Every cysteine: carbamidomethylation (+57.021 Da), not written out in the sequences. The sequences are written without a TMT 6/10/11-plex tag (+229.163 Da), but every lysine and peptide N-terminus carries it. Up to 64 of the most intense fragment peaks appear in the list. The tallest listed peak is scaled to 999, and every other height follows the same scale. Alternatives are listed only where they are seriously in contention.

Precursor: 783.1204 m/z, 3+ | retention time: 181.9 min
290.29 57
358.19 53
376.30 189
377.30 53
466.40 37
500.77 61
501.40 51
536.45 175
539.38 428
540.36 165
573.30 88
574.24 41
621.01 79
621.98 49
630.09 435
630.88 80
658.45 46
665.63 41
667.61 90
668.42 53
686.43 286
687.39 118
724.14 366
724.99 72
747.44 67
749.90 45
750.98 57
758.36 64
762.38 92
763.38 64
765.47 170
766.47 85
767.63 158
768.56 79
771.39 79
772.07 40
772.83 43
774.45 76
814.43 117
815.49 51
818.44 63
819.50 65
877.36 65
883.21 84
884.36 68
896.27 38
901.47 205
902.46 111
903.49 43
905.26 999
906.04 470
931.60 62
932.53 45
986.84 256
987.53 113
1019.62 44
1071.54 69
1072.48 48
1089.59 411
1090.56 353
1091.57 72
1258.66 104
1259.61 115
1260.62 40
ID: IFTLNLSAPFISQFYK
Conf.: high, 99%
Explained intensity: 68% | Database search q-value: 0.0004 | Protein: Adenosine kinase (ADK, P55263) | Species: Homo sapiens
Ions assigned:
- b14++, 905.26
- y8++, 630.09
- y2, 539.38
- b8, 1089.59
- b11++, 724.14
- b8 isotope, 1090.56
- y3, 686.43
- b15++, 986.84
- y5, 901.47
- y1, 376.30
- b8-H2O++, 536.45
- y11++, 765.47
- y2 isotope, 540.36
- b12++, 767.63
- y3 isotope, 687.39
- y4, 814.43
- y5 isotope, 902.46
- y8, 1258.66
- b10++, 667.61
- b3-H2O, 573.30
- b5, 818.44
- b6, 931.60
- y1-H2O, 358.19
- y1 isotope, 377.30
- y4 isotope, 815.49
- b10-H2O++, 658.45
- b6 isotope, 932.53
- b3-H2O isotope, 574.24

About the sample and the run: The sample originates from Homo sapiens. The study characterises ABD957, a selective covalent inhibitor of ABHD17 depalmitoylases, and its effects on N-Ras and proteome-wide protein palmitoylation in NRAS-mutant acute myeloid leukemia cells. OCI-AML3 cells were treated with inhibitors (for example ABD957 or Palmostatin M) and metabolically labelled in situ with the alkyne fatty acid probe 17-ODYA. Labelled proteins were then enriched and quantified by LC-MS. Conditions of this sample: strain: OCI-AML3; material: cells. Protease used: trypsin. Ions fragmented via CID. Fragment masses are of low resolution, good to about 0.5 m/z.